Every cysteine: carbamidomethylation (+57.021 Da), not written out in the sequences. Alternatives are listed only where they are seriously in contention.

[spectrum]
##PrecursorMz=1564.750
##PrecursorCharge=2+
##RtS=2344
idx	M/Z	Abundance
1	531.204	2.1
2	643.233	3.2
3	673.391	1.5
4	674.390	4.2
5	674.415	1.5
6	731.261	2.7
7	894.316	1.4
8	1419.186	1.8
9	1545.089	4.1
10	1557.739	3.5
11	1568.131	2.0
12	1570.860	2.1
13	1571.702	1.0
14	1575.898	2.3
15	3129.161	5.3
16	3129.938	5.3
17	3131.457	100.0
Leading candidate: YEDHDAYGAHTLGQVGAAWALNDNATVLR [0.60]
Measured neutral mass: 3127.485 Da
Ion assignments: 673.391: y6, 1570.860: y15, 731.261: b6, 894.316: b7

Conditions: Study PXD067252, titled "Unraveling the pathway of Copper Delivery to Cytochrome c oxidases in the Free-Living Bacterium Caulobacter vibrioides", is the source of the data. In terms of species, the sample is from Caulobacter vibrioides NA1000. Sample conditions: strain: NA1000; material: whole cells. The proteins were cleaved with trypsin. The measurements were made on timsTOF Pro.